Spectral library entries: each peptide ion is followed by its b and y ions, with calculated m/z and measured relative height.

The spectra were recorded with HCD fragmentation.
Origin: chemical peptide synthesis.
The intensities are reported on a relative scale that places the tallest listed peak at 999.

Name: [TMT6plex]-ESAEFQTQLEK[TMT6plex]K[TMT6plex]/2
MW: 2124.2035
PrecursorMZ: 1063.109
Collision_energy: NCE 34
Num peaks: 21
359.213 719 b1
376.276 779 y1
446.245 450 b2
517.282 370 b3
646.325 999 b4
733.534 869 y2
740.450 340 y8++
793.393 509 b5
804.972 150 y9++
840.490 160 y10++
862.576 470 y3
875.475 370 b11++
884.006 589 y11++
921.452 500 b6
1022.499 230 b7
1103.719 360 y5
1150.558 250 b8
1204.767 250 y6
1332.825 140 y7
1392.684 280 b10
1479.894 300 y8

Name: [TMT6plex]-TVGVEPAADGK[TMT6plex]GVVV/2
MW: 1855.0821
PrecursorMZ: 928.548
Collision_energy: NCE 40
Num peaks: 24
217.155 10 y2
331.218 999 b1
430.286 450 b2
487.308 969 b3
586.376 619 b4
715.419 679 b5
730.502 60 y5
742.430 110 b11++
770.940 210 b12++
787.524 490 y6
812.472 60 b6
820.475 80 b13++
870.009 30 b14++
883.509 80 b7
902.551 90 y7
954.546 40 b8
973.588 70 y8
1044.625 20 y9
1069.573 160 b9
1126.594 30 b10
1141.678 220 y10
1270.720 40 y11
1426.810 40 y13
1525.879 20 y14